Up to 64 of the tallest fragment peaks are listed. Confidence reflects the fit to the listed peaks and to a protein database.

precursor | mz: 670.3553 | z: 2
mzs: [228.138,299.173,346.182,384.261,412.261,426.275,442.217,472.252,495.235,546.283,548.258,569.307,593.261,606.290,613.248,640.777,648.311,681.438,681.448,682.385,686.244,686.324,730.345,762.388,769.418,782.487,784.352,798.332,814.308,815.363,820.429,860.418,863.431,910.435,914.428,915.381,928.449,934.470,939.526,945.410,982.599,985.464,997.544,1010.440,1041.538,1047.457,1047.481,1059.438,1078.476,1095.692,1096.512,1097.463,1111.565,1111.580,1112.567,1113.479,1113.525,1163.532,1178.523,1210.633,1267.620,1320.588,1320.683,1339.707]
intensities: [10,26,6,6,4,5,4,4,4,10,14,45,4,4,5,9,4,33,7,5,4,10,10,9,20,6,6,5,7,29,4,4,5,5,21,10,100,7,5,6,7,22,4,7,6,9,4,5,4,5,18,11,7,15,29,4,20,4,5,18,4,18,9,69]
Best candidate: LLQAVENNDAPR, 0.90
Modified residues: none
Chemical formula: C56H94N18O20
Theoretical neutral mass: 1338.6892 Da
Mass error: +5.1 ppm
Share of listed intensity explained: 18%
Cleavages seen: 5 of 11
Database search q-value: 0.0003
Protein match: Ankyrin repeat domain-containing protein 24 (ANKRD24, Q8TF21)
Position in protein: 52-63
Organism: Homo sapiens
Measured neutral mass: 1338.696 Da
Residues the ladder does not order: N7-R12
Ion assignments: y6+ = 686.324, y7+ = 815.363, y8+ = 914.428, y9+ = 985.464, y10+ = 1113.525, b4+ = 426.275, y7-NH3+ = 798.332, y10-NH3+ = 1096.512, y10-H2O++ = 548.258

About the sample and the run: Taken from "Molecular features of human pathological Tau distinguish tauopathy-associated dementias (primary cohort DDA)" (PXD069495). The sample was obtained from Homo sapiens. The sample: material: cerebral cortex; clinical group: chronic traumatic encephalopathy; extract: sarkosyl-insoluble fraction. Peptides were produced with trypsin as the protease. Instrument for these spectra: timsTOF Pro.